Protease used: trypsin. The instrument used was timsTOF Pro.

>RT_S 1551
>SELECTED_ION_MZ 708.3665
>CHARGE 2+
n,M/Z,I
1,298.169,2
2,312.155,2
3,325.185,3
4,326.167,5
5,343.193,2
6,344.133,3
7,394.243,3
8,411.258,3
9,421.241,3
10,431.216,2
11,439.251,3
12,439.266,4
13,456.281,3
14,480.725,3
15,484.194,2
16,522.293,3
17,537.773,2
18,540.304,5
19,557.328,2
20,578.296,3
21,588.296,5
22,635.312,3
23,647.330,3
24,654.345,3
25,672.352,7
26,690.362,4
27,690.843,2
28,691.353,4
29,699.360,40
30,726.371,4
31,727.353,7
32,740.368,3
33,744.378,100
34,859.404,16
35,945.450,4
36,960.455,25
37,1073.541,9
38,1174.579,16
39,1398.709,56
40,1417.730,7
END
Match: QLTLTDPSC[Carbamidomethyl]RPK
Estimated confidence: 0.99
Formula: C59H102N18O20S
Calculated monoisotopic mass: 1414.7238 Da
Intensity explained: 69%
From protein: Zona pellucida sperm-binding protein 2-like (LOC109044961, A0A9R0ALT4)
Peak identities: 647.330 (y5), 744.378 (y6), 859.404 (y7), 960.455 (y8), 480.725 (y8^2+), 1073.541 (y9), 1174.579 (y10), 343.193 (b3), 456.281 (b4), 557.328 (b5), 672.352 (b6), 635.312 (b11^2+), 726.371 (y6-18), 727.353 (y6-17), 325.185 (b3-18), 326.167 (b3-17), 439.251 (b4-17), 540.304 (b5-17), 654.345 (b6-18), 699.360 (precursor-18^2+)